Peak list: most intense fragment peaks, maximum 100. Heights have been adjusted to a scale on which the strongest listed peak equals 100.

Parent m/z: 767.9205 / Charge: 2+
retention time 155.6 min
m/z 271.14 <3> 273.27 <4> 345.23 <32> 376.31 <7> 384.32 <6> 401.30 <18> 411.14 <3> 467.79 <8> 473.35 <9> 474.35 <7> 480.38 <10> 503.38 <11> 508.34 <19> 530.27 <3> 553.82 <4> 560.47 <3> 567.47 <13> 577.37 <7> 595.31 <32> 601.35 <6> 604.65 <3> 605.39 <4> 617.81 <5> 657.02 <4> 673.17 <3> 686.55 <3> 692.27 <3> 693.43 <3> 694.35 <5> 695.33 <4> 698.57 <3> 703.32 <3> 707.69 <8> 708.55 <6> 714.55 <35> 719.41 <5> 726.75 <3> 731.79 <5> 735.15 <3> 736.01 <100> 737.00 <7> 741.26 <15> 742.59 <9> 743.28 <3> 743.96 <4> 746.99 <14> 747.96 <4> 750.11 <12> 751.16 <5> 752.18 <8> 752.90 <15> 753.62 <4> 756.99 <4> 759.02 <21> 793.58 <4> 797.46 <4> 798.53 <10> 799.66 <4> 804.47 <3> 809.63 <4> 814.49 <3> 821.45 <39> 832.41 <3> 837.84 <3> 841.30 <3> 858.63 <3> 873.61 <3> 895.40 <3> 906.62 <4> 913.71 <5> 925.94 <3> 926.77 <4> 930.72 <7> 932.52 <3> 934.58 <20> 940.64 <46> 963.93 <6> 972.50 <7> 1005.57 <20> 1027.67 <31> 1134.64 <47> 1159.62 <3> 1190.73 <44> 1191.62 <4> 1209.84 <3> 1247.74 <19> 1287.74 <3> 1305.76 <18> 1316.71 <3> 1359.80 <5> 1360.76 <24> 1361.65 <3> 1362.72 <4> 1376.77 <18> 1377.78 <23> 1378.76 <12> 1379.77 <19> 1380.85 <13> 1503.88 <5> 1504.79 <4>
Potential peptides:
1. (tmt)-DYSPELAELIR (secure)
Modified residues: a TMT 6/10/11-plex tag on the N-terminus; Molecular formula: C66[13C]4H112N15[15N]O22; Calculated mass: 1533.8242 Da; Backbone bonds with an ion: 9 of 10; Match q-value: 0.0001; From protein: Serine/threonine-protein kinase Nek4 (NEK4, P51957); Observed mass: 1533.826 Da
Peak annotations:
b1	345.23
y3-NH3	384.32
y3	401.30
a2	480.38
b2	508.34
y4	530.27
a3	567.47
b3-H2O	577.37
b3	595.31
y6	714.55
precursor-H2O++	759.02
b5	821.45
b6	934.58
y8	940.64
b7	1005.57
y9	1027.67
b8	1134.64
y10	1190.73
y10 iso1	1191.62
b9	1247.74
b10	1360.76
b10 iso1	1361.65

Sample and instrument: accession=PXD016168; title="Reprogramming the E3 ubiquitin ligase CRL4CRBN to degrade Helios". The sample analysed here came from Homo sapiens. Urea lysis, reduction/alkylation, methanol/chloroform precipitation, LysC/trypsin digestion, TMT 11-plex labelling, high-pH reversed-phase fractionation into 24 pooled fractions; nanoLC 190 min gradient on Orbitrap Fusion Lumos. Digestion: trypsin. The peptide ions were fragmented by CID; the mass spectrometer was Orbitrap Fusion Lumos. Low-resolution MS/MS; allow 0.5 m/z on fragment masses.